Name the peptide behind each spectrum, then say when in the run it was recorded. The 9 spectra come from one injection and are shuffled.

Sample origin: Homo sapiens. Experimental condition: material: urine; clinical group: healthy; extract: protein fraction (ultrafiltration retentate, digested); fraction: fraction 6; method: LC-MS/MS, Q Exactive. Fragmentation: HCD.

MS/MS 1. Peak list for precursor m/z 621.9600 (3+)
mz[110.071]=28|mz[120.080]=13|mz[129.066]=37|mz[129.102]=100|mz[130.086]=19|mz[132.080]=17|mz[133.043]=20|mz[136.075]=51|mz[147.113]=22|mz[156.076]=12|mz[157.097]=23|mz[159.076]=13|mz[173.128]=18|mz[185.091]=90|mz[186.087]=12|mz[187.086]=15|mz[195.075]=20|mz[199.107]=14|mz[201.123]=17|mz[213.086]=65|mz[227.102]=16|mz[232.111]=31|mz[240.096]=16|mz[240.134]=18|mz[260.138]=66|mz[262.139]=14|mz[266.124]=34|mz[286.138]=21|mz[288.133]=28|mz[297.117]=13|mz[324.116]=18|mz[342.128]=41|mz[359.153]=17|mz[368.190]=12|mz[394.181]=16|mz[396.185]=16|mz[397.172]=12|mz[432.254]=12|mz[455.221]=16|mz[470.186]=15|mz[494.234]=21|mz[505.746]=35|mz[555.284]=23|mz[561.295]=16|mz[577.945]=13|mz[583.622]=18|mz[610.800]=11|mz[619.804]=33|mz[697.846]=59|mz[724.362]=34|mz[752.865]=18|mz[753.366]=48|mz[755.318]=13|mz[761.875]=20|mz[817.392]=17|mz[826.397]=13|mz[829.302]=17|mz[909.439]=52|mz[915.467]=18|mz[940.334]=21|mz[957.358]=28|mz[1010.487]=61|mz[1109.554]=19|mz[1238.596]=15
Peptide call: DPEQGVEVTGQYEREK
Estimated confidence: 0.99
Annotation: 129.10 -> y1-H2O, 130.09 -> y1-NH3, 136.08 -> imm(Y), 147.11 -> y1, 157.10 -> int(GV), 159.08 -> int(TG), 173.13 -> int(VT-CO), 185.09 -> a2, 186.09 -> int(QG), 195.08 -> b2-H2O, 199.11 -> int(PE-CO), 201.12 -> int(VT), 213.09 -> b2, 227.10 -> int(PE), 286.14 -> int(GVE), 324.12 -> b3-H2O, 342.13 -> b3, 432.25 -> y3, 455.22 -> y7²⁺, 470.19 -> b4, 505.75 -> y8²⁺, 555.28 -> y9²⁺, 561.30 -> y4, 583.62 -> y15³⁺, 610.80 -> y10-H2O²⁺, 619.80 -> y10²⁺, 697.85 -> y12²⁺, 724.36 -> y5, 752.87 -> y13-H2O²⁺, 753.37 -> y13-NH3²⁺, 755.32 -> b7, 761.88 -> y13²⁺, 817.39 -> y14-H2O²⁺, 826.40 -> y14²⁺, 909.44 -> y7, 1010.49 -> y8, 1109.55 -> y9, 1238.60 -> y10
Eluted at 20.4 min

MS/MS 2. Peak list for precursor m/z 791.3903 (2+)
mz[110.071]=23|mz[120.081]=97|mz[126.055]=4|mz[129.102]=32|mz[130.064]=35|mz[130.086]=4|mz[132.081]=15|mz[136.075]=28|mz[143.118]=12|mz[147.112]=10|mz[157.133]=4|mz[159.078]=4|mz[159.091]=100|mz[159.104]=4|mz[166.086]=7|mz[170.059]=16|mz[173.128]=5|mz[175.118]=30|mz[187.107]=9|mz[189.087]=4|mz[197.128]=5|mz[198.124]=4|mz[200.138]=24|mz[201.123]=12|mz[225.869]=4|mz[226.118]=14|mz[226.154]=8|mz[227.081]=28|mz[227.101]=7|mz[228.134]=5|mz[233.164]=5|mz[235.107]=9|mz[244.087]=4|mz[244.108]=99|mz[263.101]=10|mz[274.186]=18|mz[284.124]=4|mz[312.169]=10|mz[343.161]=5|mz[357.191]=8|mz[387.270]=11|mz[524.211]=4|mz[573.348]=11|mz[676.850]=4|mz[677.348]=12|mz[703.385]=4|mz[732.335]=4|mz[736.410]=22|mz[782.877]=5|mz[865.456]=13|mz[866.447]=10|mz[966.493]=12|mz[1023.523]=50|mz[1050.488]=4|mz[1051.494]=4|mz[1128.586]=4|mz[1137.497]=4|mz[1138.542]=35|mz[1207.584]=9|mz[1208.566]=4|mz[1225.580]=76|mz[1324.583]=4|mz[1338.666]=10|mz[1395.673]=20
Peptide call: WGISDGTEYWIVR
Estimated confidence: 0.99
Annotation: 136.08 -> imm(Y), 159.09 -> imm(W), 173.13 -> int(IS-CO), 175.12 -> y1, 201.12 -> int(IS), 244.11 -> b2, 274.19 -> y2, 357.19 -> b3, 387.27 -> y3, 573.35 -> y4, 736.41 -> y5, 782.88 -> p-NH3²⁺, 865.46 -> y6, 966.49 -> y7, 1023.52 -> y8, 1138.54 -> y9, 1225.58 -> y10, 1338.67 -> y11, 1395.67 -> y12
Eluted at 42.7 min

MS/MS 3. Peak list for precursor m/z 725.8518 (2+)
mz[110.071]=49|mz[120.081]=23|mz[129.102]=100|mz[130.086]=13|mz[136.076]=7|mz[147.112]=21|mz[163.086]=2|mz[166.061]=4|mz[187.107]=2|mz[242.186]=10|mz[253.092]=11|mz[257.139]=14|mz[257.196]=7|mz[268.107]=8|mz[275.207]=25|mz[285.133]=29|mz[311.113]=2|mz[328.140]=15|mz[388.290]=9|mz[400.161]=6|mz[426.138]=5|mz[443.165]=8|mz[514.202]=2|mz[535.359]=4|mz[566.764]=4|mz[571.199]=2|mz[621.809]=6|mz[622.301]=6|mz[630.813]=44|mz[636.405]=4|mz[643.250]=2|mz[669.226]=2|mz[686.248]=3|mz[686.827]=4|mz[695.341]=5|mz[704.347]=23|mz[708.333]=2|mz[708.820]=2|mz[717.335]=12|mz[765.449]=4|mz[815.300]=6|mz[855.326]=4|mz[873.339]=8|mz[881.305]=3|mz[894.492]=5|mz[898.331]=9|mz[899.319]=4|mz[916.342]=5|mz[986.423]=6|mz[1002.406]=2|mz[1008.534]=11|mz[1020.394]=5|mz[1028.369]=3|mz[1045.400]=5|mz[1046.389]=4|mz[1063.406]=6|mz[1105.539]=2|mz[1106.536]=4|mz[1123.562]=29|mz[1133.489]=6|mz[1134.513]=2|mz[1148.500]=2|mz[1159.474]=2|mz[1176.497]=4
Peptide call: [Carbamyl]-FHDNEETFLKK
Estimated confidence: 0.99
Annotation: 110.07 -> imm(H), 120.08 -> imm(F), 129.10 -> y1-H2O, 130.09 -> y1-NH3, 147.11 -> y1, 163.09 -> a1, 242.19 -> int(LK), 253.09 -> int(HD), 257.20 -> y2-H2O, 275.21 -> y2, 328.14 -> b2, 388.29 -> y3, 443.17 -> b3, 535.36 -> y4, 621.81 -> y10-H2O²⁺, 622.30 -> y10-NH3²⁺, 630.81 -> y10²⁺, 636.41 -> y5, 669.23 -> b5-NH3, 686.25 -> b5, 717.34 -> p-NH3²⁺, 765.45 -> y6, 815.30 -> b6, 894.49 -> y7, 898.33 -> b7-H2O, 899.32 -> b7-NH3, 916.34 -> b7, 1008.53 -> y8, 1045.40 -> b8-H2O, 1046.39 -> b8-NH3, 1063.41 -> b8, 1106.54 -> y9-NH3, 1123.56 -> y9, 1148.50 -> a9, 1159.47 -> b9-NH3, 1176.50 -> b9
Eluted at 27.0 min

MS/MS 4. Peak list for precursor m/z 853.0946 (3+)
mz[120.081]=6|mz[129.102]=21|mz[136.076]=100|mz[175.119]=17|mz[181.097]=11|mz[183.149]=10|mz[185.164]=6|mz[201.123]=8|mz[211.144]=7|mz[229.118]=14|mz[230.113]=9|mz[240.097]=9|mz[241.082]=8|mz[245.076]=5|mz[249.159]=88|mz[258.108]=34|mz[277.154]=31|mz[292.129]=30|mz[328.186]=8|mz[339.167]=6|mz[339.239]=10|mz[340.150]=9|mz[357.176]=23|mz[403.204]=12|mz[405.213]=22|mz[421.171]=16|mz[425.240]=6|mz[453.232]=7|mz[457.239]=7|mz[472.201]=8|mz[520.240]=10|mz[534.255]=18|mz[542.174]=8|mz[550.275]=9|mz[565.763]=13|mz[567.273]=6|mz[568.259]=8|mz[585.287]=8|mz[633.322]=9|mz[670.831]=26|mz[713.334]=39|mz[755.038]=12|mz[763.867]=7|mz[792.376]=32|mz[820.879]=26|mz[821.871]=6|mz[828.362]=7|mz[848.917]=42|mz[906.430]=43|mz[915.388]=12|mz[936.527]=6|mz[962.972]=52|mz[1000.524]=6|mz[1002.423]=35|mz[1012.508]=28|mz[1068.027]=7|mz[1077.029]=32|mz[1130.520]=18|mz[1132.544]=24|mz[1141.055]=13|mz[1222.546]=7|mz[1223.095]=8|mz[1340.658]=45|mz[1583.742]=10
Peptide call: IYQEVIDLGGEPIKSSDYFGNGR
Estimated confidence: 0.99
Annotation: 120.08 -> imm(F), 136.08 -> imm(Y), 175.12 -> y1, 183.15 -> int(PI-CO), 201.12 -> int(EV-CO), 211.14 -> int(PI), 229.12 -> int(EV), 230.11 -> int(QE-CO), 240.10 -> int(QE-H2O), 249.16 -> a2, 258.11 -> int(QE), 277.15 -> b2, 292.13 -> int(YQ), 328.19 -> int(VID), 339.17 -> int(QEV-H2O), 339.24 -> int(PIK), 357.18 -> int(QEV), 403.20 -> y4, 405.21 -> b3, 421.17 -> int(YQE), 520.24 -> int(YQEV), 534.26 -> b4, 550.28 -> y5, 565.76 -> y10²⁺, 633.32 -> b5, 670.83 -> y12²⁺, 713.33 -> y6, 763.87 -> y14²⁺, 792.38 -> y15²⁺, 828.36 -> y7, 848.92 -> y16²⁺, 906.43 -> y17²⁺, 915.39 -> y8, 962.97 -> y18²⁺, 1002.42 -> y9, 1012.51 -> y19²⁺, 1068.03 -> y20-H2O²⁺, 1077.03 -> y20²⁺, 1130.52 -> y10, 1132.54 -> y21-NH3²⁺, 1141.06 -> y21²⁺, 1340.66 -> y12, 1583.74 -> y15
Eluted at 36.9 min

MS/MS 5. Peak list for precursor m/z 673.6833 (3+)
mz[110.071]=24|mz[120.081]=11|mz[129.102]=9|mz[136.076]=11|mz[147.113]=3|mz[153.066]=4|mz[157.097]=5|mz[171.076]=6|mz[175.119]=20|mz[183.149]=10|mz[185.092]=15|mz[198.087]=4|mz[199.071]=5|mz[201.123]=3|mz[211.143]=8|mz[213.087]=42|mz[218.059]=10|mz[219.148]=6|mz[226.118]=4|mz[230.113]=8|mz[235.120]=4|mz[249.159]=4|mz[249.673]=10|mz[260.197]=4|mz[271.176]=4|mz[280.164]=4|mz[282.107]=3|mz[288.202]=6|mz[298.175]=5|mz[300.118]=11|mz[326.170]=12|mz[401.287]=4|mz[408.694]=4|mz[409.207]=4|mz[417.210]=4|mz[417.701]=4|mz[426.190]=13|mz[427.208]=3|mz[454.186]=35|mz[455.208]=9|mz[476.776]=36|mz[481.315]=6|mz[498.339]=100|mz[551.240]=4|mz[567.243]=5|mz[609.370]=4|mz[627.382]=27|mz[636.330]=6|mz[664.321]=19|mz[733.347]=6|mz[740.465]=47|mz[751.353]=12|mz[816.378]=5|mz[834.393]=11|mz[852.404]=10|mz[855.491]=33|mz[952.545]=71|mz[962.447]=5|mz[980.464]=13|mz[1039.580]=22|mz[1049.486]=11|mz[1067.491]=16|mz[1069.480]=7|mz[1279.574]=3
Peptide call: GC[Carbamidomethyl]VHPISTQSPDLEPILR
Estimated confidence: 0.99
Annotation: 110.07 -> imm(H), 157.10 -> int(SP-CO), 175.12 -> y1, 183.15 -> int(PI-CO), 185.09 -> int(SP), 201.12 -> int(IS), 211.14 -> int(PI), 213.09 -> int(PD), 218.06 -> b2, 230.11 -> int(TQ), 235.12 -> int(HP), 249.67 -> y4²⁺, 271.18 -> y2-NH3, 280.16 -> int(PIS-H2O), 282.11 -> int(SPD-H2O), 288.20 -> y2, 298.18 -> int(PIS), 300.12 -> int(SPD), 326.17 -> int(PDL), 401.29 -> y3, 417.70 -> b8-H2O²⁺, 426.19 -> a4, 454.19 -> b4, 476.78 -> y8²⁺, 481.32 -> y4-NH3, 498.34 -> y4, 551.24 -> b5, 609.37 -> y5-H2O, 627.38 -> y5, 636.33 -> a6, 664.32 -> b6, 733.35 -> b7-H2O, 740.47 -> y6, 751.35 -> b7, 834.39 -> b8-H2O, 852.40 -> b8, 855.49 -> y7, 952.55 -> y8, 962.45 -> b9-H2O, 980.46 -> b9, 1039.58 -> y9, 1049.49 -> b10-H2O, 1067.49 -> b10, 1279.57 -> b12
Eluted at 32.1 min

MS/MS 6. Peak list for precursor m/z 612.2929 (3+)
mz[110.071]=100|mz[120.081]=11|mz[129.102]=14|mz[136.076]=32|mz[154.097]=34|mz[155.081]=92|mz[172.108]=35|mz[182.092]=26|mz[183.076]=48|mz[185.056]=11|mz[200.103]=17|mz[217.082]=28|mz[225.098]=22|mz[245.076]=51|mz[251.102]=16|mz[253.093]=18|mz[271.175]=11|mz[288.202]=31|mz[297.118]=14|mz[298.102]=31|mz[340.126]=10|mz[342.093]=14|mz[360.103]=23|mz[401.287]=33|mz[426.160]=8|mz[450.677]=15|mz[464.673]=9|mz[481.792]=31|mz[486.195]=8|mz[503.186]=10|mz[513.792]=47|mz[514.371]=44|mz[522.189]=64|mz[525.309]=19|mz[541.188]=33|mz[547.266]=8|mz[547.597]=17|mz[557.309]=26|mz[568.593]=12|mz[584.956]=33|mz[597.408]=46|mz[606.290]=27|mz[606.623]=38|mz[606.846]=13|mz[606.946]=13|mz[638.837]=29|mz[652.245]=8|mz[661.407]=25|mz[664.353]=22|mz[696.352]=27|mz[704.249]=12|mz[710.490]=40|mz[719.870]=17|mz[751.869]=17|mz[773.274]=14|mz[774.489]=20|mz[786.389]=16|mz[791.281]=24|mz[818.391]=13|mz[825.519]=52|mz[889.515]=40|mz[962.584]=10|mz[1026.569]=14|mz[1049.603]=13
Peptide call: QADEDYSHDLM[Oxidation]LLRL
Estimated confidence: 0.99
Annotation: 110.07 -> imm(H), 136.08 -> imm(Y), 172.11 -> a2, 182.09 -> b2-H2O, 183.08 -> b2-NH3, 200.10 -> b2, 217.08 -> int(DE-CO), 225.10 -> int(SH), 245.08 -> int(DE), 251.10 -> int(YS), 253.09 -> int(HD), 271.18 -> y2-NH3, 288.20 -> y2, 297.12 -> b3-H2O, 298.10 -> b3-NH3, 340.13 -> int(SHD), 342.09 -> int(DED-H2O), 360.10 -> int(DED), 401.29 -> y3, 426.16 -> b4-H2O, 464.67 -> b8-H2O²⁺, 481.79 -> y8-CH4SO²⁺, 503.19 -> int(DYSH), 513.79 -> y8²⁺, 514.37 -> y4, 522.19 -> b9-H2O²⁺, 525.31 -> y9-CH4SO²⁺, 541.19 -> b5-H2O, 557.31 -> y9²⁺, 597.41 -> y5-CH4SO, 606.29 -> p-H2O³⁺, 606.62 -> p-NH3³⁺, 638.84 -> y10²⁺, 652.25 -> b11-H2O²⁺, 661.41 -> y5, 664.35 -> y11-CH4SO²⁺, 696.35 -> y11²⁺, 704.25 -> b6-H2O, 710.49 -> y6-CH4SO, 751.87 -> y12-H2O²⁺, 774.49 -> y6, 786.39 -> y13-CH4SO²⁺, 791.28 -> b7-H2O, 818.39 -> y13²⁺, 825.52 -> y7-CH4SO, 889.52 -> y7, 1026.57 -> y8, 1049.60 -> y9-CH4SO
Eluted at 39.9 min

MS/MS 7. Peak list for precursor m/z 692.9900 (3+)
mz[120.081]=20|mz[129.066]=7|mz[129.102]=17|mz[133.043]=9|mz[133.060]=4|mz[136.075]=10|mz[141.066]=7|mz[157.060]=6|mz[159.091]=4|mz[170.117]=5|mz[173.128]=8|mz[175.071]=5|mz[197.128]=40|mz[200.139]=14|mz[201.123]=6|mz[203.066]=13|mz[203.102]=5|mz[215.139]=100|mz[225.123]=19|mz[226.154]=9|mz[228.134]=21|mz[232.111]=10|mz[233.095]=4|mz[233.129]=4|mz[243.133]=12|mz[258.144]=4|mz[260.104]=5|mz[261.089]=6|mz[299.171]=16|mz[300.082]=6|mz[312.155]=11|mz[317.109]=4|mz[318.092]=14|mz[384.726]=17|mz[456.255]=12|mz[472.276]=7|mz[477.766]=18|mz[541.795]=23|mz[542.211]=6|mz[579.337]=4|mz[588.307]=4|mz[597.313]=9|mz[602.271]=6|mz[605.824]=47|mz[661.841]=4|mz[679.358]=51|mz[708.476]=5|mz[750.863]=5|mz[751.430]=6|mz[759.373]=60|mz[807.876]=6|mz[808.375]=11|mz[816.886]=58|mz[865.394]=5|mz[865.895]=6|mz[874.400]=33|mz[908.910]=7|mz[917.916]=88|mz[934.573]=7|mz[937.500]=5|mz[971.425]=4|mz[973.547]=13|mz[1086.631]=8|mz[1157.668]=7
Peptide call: ELSDDC[Carbamidomethyl]FQQWGVRPRPS
Estimated confidence: 0.99
Annotation: 120.08 -> imm(F), 133.04 -> imm(C(cam)), 159.09 -> imm(W), 173.13 -> int(LS-CO), 175.07 -> int(SD-CO), 201.12 -> int(LS), 203.07 -> int(SD), 203.10 -> y2, 215.14 -> a2, 225.12 -> b2-H2O, 243.13 -> b2, 300.08 -> int(SDD-H2O), 312.16 -> b3-H2O, 318.09 -> int(SDD), 384.73 -> y7²⁺, 456.26 -> y4, 477.77 -> y8²⁺, 541.80 -> y9²⁺, 542.21 -> b5-H2O, 597.31 -> y10-NH3²⁺, 605.82 -> y10²⁺, 679.36 -> y11²⁺, 750.86 -> y12-NH3²⁺, 759.37 -> y12²⁺, 807.88 -> y13-H2O²⁺, 808.38 -> y13-NH3²⁺, 816.89 -> y13²⁺, 865.39 -> y14-H2O²⁺, 865.90 -> y14-H2O²⁺+i, 874.40 -> y14²⁺, 908.91 -> y15-H2O²⁺, 917.92 -> y15²⁺, 937.50 -> y8-NH3
Eluted at 31.2 min

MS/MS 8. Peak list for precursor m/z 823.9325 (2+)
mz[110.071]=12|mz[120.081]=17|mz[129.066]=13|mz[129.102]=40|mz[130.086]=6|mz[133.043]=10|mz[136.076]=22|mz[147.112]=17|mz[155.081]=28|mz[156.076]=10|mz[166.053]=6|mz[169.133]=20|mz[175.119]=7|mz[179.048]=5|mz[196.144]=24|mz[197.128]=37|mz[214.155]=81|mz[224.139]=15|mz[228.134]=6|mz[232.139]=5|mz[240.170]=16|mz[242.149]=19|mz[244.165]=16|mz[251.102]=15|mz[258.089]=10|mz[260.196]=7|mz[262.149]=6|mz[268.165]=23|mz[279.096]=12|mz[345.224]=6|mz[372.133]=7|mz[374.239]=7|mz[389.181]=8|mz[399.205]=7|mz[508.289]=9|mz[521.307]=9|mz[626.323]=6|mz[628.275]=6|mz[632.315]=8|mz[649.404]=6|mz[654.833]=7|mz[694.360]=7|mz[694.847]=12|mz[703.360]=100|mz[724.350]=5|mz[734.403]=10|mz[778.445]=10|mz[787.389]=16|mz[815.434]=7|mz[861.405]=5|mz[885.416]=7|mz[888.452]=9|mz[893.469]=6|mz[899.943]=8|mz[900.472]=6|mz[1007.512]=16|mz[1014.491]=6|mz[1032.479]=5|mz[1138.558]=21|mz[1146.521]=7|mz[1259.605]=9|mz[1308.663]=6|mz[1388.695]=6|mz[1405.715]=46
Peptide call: QIPGIMNDEKFNLK
Estimated confidence: 0.99
Annotation: 120.08 -> imm(F), 129.10 -> y1-H2O, 130.09 -> y1-NH3, 147.11 -> y1, 155.08 -> int(PG), 214.16 -> a2, 224.14 -> b2-H2O, 228.13 -> int(NL), 242.15 -> b2, 260.20 -> y2, 268.17 -> int(IPG), 374.24 -> y3, 399.21 -> int(PGIM), 521.31 -> y4, 626.32 -> y10²⁺, 628.28 -> int(PGIMND), 649.40 -> y5, 654.83 -> y11²⁺, 694.36 -> y12-H2O²⁺, 694.85 -> y12-NH3²⁺, 703.36 -> y12²⁺, 778.45 -> y6, 893.47 -> y7, 1007.51 -> y8, 1138.56 -> y9, 1308.66 -> y11, 1388.70 -> y12-NH3, 1405.72 -> y12
Eluted at 32.7 min

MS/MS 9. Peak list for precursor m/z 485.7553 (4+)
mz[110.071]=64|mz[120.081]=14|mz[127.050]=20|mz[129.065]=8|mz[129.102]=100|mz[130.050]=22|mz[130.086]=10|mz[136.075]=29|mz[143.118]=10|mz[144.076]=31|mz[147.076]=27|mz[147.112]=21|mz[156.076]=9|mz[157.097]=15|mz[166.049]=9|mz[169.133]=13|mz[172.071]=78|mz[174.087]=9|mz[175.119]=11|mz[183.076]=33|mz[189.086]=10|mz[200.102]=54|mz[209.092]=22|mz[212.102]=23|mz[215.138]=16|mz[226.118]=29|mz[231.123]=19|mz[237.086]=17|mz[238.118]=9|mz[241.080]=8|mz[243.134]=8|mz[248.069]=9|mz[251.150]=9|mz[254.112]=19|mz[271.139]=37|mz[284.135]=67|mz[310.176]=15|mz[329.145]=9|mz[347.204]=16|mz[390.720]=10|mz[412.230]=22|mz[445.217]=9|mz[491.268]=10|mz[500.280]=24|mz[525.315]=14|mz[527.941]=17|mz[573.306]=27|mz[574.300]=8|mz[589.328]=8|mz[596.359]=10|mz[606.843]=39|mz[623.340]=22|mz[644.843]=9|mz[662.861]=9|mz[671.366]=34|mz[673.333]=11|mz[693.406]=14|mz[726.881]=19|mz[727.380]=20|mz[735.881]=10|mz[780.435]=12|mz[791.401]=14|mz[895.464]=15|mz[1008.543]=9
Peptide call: NGVAQEPVHLDSPAIKHQ
Estimated confidence: 0.99
Annotation: 110.07 -> imm(H), 129.07 -> y1-H2O, 129.10 -> int(GV-CO), 130.05 -> y1-NH3, 144.08 -> a2, 147.08 -> y1, 157.10 -> int(GV), 172.07 -> b2, 200.10 -> int(AQ), 251.15 -> int(HL), 254.11 -> b3-NH3, 271.14 -> b3, 284.14 -> y2, 329.15 -> int(AQE), 347.20 -> y6²⁺, 390.72 -> y7²⁺, 412.23 -> y3, 525.32 -> y4, 573.31 -> y10²⁺, 671.37 -> y12²⁺, 693.41 -> y6, 726.88 -> y13-H2O²⁺, 727.38 -> y13-NH3²⁺, 735.88 -> y13²⁺, 780.44 -> y7, 791.40 -> y14-NH3²⁺, 895.46 -> y8, 1008.54 -> y9
Eluted at 22.9 min